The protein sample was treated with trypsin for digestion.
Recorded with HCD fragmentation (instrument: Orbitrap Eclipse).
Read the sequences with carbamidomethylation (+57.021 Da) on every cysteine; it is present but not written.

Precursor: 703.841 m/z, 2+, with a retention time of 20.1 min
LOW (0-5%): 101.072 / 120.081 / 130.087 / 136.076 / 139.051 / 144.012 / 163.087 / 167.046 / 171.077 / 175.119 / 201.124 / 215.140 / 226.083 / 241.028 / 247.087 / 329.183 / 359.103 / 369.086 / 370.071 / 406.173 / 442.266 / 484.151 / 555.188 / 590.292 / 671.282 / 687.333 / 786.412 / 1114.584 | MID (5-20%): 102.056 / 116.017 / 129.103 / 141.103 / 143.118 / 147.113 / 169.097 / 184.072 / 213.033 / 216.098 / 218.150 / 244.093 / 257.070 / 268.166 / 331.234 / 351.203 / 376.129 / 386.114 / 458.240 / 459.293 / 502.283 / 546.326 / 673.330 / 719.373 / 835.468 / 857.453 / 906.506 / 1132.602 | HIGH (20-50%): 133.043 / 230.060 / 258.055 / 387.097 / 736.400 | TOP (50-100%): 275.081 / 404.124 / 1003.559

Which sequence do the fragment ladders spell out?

Precursor: m/z 703.841; charge: 2+; neutral mass: 1405.667 Da.

Here is the y series, read from the C-terminus and starting from water plus a proton (19.018):
y1 147.113: +128.095 = K
y2 218.150: +71.037 = A
y3 331.234: +113.084 = L/I
y4 459.293: +128.059 = Q
y5 546.326: +87.033 = S
y6 736.400: +190.074 = W(+3.99)
y7 835.468: +99.068 = V
y8 906.506: +71.038 = A
y9 1003.559: +97.053 = P
y10 1132.602: +129.043 = E
Intact peptide (MH+) less the final y ion: 274.07 = a gap that may be C(+57.02) + N (this step gives no order)

b fragments, read from the N-terminus, starting with one proton (1.007):
b2 275.081: +274.074 = a gap that may be C(+57.02) + N (this step gives no order)
b3 404.124: +129.043 = E
b? 671.282: +267.158 = a gap of unknown composition

What the steps support is {274.074}EPAVW(+3.99)SQLAK; they leave the rest open. Read L as L or I.

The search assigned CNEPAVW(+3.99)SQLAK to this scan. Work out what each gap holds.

C(+57.02)N weighs 274.074, for the gap of 274.074.
Whole peptide: calculated 1405.666 Da, measured 1405.667.

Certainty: high
Fragment ions:
- 101.072: Imm-Q
- 102.056: Imm-E
- 129.103: y1-H2O
- 130.087: y1-NH3
- 133.043: a1
- 141.103: int(PA-CO)
- 147.113: y1
- 169.097: int(PA)
- 201.124: y2-NH3
- 216.098: int(SQ)
- 218.150: y2
- 226.083: int(NE-H2O)
- 244.093: int(NE)
- 247.087: a2
- 257.070: b2-H2O
- 258.055: b2-NH3
- 268.166: int(PAV)
- 275.081: b2
- 329.183: int(SQL)
- 331.234: y3
- 376.129: a3
- 386.114: b3-H2O
- 387.097: b3-NH3
- 404.124: b3
- 406.173: int(W(+3.99)SQ)
- 442.266: y4-NH3
- 458.240: int(PAVW(+3.99))
- 459.293: y4
- 484.151: b4-NH3
- 502.283: y9(2+)
- 546.326: y5
- 555.188: b5-NH3
- 671.282: b6
- 673.330: int(PAVW(+3.99)SQ)
- 719.373: y6-NH3
- 736.400: y6
- 835.468: y7
- 906.506: y8
- 1003.559: y9
- 1114.584: y10-H2O
- 1132.602: y10